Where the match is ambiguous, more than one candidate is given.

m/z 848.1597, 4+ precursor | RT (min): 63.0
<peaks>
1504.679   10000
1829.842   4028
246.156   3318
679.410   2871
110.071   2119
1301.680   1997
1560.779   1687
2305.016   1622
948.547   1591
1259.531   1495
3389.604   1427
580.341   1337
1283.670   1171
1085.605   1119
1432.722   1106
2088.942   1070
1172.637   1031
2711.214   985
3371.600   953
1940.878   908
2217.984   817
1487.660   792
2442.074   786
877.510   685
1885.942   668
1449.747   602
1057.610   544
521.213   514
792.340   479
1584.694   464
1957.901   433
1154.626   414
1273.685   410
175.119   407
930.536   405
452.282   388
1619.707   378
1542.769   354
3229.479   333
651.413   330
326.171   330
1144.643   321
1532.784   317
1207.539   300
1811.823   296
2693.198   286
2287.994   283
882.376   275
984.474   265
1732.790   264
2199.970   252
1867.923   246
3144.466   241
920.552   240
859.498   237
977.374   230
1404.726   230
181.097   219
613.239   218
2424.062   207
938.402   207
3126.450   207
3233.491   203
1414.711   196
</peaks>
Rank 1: (+304.21)-FQVPTAHSEMQPLDPAAASISDRDC(+57.02)DAR
Confidence: 99%
Modified residues: a TMTpro tag on the N-terminus and carbamidomethylation on C25
Molecular formula: C136[13C]7H226N40[15N]2O49S2
Matched intensity: 91%
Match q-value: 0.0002
Protein match: Family with sequence similarity 219, member A (Fam219a, D4AAI7)
Order not shown by the fragments: P4-T5, P15-D22, R23-D24
Fragment matches: Imm-H at 110.071, y1 at 175.119, y3^2+ at 181.097, y2 at 246.156, int PLD at 326.171, b1 at 452.282, y4 at 521.213, b2 at 580.341, a3 at 651.413, b3 at 679.410, y6 at 792.340, b5-H2O at 859.498, b5 at 877.510, a6 at 920.552, b6-H2O at 930.536, b6 at 948.547, y8-NH3 at 977.374, a7 at 1057.610, b7 at 1085.605, a8 at 1144.643, b8-H2O at 1154.626, b8 at 1172.637, a9 at 1273.685, b9-H2O at 1283.670, b9 at 1301.680, a10 at 1404.726, b10-H2O at 1414.711, b10 at 1432.722, y14-NH3 at 1487.660, y14 at 1504.679, a11 at 1532.784, b11-H2O at 1542.769, b11 at 1560.779, y15 at 1619.707, y16 at 1732.790, y17-H2O at 1811.823, y17 at 1829.842, b14-H2O at 1867.923, b14 at 1885.942, y18-NH3 at 1940.878, y18 at 1957.901, y19 at 2088.942, y20-H2O at 2199.970, y20 at 2217.984, y21-NH3 at 2287.994, y21 at 2305.016, y22-H2O at 2424.062, y22 at 2442.074, y25-H2O at 2693.198, y25 at 2711.214, b26-H2O at 3126.450, b26 at 3144.466, precursor at 3389.604

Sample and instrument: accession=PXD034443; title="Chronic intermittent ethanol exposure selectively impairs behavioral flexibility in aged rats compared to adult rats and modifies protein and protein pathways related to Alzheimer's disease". The sample was sourced from Rattus norvegicus. Recorded for this sample: material: hippocampus; time: aged (70 weeks old at start); tmt mix: ethanol gavage and water gavage rats; fraction: 21. Peptides were produced with trypsin as the protease. Analysis was carried out on Q Exactive HF.